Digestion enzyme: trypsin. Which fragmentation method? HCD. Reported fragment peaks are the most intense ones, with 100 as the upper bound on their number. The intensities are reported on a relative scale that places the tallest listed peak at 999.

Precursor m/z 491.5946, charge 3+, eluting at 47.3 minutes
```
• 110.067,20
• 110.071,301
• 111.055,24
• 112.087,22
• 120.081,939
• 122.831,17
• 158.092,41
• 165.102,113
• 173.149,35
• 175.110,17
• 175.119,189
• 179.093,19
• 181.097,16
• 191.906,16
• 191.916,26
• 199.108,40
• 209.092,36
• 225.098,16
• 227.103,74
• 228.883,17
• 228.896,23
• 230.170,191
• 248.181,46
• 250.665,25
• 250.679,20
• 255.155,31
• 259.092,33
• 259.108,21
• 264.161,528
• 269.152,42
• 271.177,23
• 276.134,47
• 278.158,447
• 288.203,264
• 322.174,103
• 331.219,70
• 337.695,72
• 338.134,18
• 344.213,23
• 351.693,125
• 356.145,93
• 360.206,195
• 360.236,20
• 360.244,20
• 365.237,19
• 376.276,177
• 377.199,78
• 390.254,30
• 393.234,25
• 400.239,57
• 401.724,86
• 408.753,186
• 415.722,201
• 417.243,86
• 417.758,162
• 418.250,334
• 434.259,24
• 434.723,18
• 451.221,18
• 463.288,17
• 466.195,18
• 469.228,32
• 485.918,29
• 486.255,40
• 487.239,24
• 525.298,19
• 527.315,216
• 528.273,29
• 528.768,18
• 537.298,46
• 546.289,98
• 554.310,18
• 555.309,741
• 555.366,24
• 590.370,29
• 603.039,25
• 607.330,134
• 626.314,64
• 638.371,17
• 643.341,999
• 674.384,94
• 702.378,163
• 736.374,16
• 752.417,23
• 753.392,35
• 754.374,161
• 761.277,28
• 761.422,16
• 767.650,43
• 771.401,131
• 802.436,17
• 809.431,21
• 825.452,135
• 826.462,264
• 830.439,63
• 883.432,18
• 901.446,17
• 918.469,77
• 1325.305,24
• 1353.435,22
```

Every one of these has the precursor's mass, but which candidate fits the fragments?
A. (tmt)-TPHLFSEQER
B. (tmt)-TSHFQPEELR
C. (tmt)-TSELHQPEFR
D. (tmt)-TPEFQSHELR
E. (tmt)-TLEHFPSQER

Answer: B

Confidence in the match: very high
Fragment ions:
y1+ 175.119
y2+ 288.203
y3+ 417.243
y4+ 546.289
y5+ 643.341
y5++ 322.174
y6+ 771.401
y7+ 918.469
b1+ 331.219
b2+ 418.250
b3+ 555.309
b3++ 278.158
b4+ 702.378
b4++ 351.693
b5+ 830.439
b5++ 415.722
b7++ 528.768
y1-NH3+ 158.092
y2-NH3+ 271.177
y5-NH3+ 626.314
y6-H2O+ 753.392
y6-NH3+ 754.374
y6-H2O++ 377.199
y7-NH3+ 901.446
y7-NH3++ 451.221
b2-H2O+ 400.239
b3-H2O+ 537.298
b3-H2O++ 269.152
a2+ 390.254
a3+ 527.315
a4+ 674.384
p-NH3+++ 485.918
int(PE-CO) 199.108
int(PE-H2O) 209.092
int(SH) 225.098
int(PE) 227.103
int(EE) 259.092
int(FQ) 276.134
int(PEE-H2O) 338.134
int(PEE) 356.145
int(PEEL) 469.228
immonium H 110.071
immonium R-NH3 112.087
immonium F 120.081
tag ion 230.170
p-NH3+++ iso1 486.255